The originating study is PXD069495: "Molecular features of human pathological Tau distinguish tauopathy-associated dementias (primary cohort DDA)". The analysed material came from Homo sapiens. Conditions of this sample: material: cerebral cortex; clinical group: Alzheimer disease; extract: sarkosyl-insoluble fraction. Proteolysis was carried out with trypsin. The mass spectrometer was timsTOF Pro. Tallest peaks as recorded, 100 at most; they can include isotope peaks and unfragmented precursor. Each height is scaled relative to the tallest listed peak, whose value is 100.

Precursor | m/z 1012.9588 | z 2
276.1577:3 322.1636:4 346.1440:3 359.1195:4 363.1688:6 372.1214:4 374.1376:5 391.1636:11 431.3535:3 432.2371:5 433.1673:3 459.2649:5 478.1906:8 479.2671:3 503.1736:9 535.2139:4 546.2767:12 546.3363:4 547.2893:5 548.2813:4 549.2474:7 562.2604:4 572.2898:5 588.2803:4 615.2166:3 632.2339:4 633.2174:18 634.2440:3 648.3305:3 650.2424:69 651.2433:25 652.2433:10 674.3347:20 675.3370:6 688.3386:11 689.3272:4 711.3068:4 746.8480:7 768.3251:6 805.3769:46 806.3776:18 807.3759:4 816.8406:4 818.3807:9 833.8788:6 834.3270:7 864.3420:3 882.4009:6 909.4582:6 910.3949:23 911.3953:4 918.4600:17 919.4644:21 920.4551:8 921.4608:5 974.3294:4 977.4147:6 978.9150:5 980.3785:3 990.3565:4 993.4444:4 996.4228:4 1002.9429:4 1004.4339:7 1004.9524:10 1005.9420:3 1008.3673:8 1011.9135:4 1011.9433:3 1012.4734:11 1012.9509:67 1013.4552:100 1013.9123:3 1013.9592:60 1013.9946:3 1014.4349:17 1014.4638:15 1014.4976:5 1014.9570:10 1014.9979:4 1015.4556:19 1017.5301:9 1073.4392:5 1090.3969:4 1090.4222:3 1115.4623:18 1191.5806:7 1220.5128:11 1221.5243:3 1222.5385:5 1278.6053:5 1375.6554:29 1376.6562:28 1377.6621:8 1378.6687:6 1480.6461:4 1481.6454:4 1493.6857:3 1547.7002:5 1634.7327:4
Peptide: FNESGDPSC(pam)VIMQNWAR (99%)
Mods: propionamide on C9 | Molecular formula: C86H129N25O28S2 | Calculated monoisotopic mass: 2023.8880 Da | Mass error: +7.4 ppm | Share of listed intensity explained: 66% | Cleavages seen: 13 of 16 | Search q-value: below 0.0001 | From protein: Spliceosome associated factor 3, U4/U6 recycling protein (SART3, Q15020) | Location: 464-480 | Species: Homo sapiens | Observed mass: 2023.903 Da | Residues whose order the peaks leave open: F1-N2, W15-R17
Assignments: 363.1688 is a3 | 374.1376 is b3-17 | 391.1636 is b3 | 432.2371 is y3 | 478.1906 is b4 | 535.2139 is b5 | 546.2767 is y4 | 632.2339 is b6-18 | 633.2174 is b6-17 | 650.2424 is b6 | 651.2433 is b6 isotope | 652.2433 is b6 2nd isotope | 674.3347 is y5 | 675.3370 is y5 isotope | 688.3386 is y11(2+) | 805.3769 is y6 | 806.3776 is y6 isotope | 807.3759 is y6 2nd isotope | 834.3270 is b8 | 882.4009 is y15(2+) | 918.4600 is y7 | 980.3785 is a9 | 990.3565 is b9-18 | 1004.4339 is prec-17(2+) | 1008.3673 is b9 | 1012.9509 is prec(2+) | 1013.4552 is prec(2+) isotope | 1013.9592 is prec(2+) 2nd isotope | 1014.4638 is prec(2+) 3rd isotope | 1017.5301 is y8 | 1090.4222 is b10-17 | 1191.5806 is y9 | 1220.5128 is b11 | 1221.5243 is b11 isotope | 1278.6053 is y10 | 1375.6554 is y11 | 1376.6562 is y11 isotope | 1377.6621 is y11 2nd isotope | 1378.6687 is y11 3rd isotope | 1547.7002 is y13 | 1634.7327 is y14